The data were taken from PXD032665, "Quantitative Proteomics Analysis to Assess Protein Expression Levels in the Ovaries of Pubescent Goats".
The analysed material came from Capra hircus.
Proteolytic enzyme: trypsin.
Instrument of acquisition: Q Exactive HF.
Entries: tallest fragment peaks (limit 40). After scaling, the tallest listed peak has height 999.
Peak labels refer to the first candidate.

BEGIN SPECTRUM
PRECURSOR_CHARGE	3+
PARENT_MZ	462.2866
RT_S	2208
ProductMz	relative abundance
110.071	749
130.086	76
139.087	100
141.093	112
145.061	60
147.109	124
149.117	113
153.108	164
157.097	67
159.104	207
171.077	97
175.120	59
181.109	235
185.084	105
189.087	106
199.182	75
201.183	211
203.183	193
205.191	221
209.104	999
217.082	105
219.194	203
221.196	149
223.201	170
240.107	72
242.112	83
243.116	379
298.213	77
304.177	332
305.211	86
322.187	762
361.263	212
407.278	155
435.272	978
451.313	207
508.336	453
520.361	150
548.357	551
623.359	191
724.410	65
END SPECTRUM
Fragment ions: y1 at 451.313, y2 at 508.336, y3 at 623.359, y4 at 724.410, b2 at 209.104, b3 at 322.187, b4 at 435.272, b5 at 548.357, b3-H2O at 304.177, a2 at 181.109, a4 at 407.278, a5 at 520.361, internal-TD-CO at 189.087, internal-TD at 217.082, internal-AII at 298.213, imm H at 110.071, intact tag at 305.211
Peptide call: HAIILLTDGK(+304.21) (99%)
Monoisotopic mass: 1383.8393 Da
Mass error: -0.9 ppm
Explained intensity: 66%
Observed mass: 1383.838 Da